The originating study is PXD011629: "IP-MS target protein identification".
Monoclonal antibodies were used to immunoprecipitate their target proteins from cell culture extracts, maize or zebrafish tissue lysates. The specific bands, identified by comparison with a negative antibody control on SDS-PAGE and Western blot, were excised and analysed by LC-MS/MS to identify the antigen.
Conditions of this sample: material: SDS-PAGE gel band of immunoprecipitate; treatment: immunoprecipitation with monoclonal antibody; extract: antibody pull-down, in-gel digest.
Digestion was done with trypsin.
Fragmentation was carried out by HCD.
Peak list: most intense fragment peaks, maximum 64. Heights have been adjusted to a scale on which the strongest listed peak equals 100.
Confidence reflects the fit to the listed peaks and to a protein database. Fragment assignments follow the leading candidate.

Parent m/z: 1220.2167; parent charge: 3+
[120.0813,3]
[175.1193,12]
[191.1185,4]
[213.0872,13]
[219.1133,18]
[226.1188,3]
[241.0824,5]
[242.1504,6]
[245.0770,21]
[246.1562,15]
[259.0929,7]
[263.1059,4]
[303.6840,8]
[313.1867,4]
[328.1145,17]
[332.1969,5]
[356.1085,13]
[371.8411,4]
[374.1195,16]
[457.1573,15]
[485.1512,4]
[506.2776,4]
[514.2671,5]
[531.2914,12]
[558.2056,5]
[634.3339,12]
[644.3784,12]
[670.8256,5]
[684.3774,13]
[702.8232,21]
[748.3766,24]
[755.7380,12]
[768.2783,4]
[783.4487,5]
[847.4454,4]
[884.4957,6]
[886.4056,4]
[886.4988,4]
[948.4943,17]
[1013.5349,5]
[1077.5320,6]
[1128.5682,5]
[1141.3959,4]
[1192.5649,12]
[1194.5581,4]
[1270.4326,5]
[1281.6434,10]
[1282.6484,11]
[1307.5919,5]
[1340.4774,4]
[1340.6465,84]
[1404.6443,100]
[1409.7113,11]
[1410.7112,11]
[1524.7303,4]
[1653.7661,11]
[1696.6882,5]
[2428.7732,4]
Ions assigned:
175.1193	y1+ +R
246.1562	y2+ +A
506.2776	y4+ +M[+15.9949]I
634.3339	y5+ +Q
748.3766	y6+ +N
847.4454	y7+ +V
948.4943	y8+ +T
1077.5320	y9+ +E
1192.5649	y10+ +D
1307.5919	y11+ +D
1404.6443	y12+ +P
702.8232	y12++
219.1133	b2+ +AF
332.1969	b3+ +L
531.2914	b5+ +QA
644.3784	b6+ +I
886.4988	b8+ +LE
1281.6434	b11+ +HEE
1409.7113	b12+ +Q
1524.7303	b13+ +D
1653.7661	b14+ +E
684.3774	y6-CH4SO+
783.4487	y7-CH4SO+
884.4957	y8-CH4SO+
1013.5349	y9-CH4SO+
1128.5682	y10-CH4SO+
1340.6465	y12-CH4SO+
670.8256	y12-CH4SO++
514.2671	b5-NH3+
191.1185	a2+
213.0872	internal-PD
241.0824	internal-EE-H2O
242.1504	internal-LQ
245.0770	internal-DE
259.0929	internal-EE
313.1867	internal-LQA
328.1145	internal-PDD
356.1085	internal-DEE-H2O
374.1195	internal-DEE
457.1573	internal-PDDE
558.2056	internal-PDDET
120.0813	immonium F
1282.6484	b11+ iso1
1410.7112	b12+ iso1
Proposed peptide: AFLQAILEHEEQDEEEDEVPDDETVNQM[+15.9949]IAR (very strong, 99%)
Modifications: oxidation on M28; Monoisotopic mass: 3657.6264 Da; Explained intensity: 90%; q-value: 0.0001; Observed mass: 3657.628 Da; Order not fixed by the main ion series: A1-F2, Q4-A5, L7-E8, H9-E11, E15-V19, M28-I29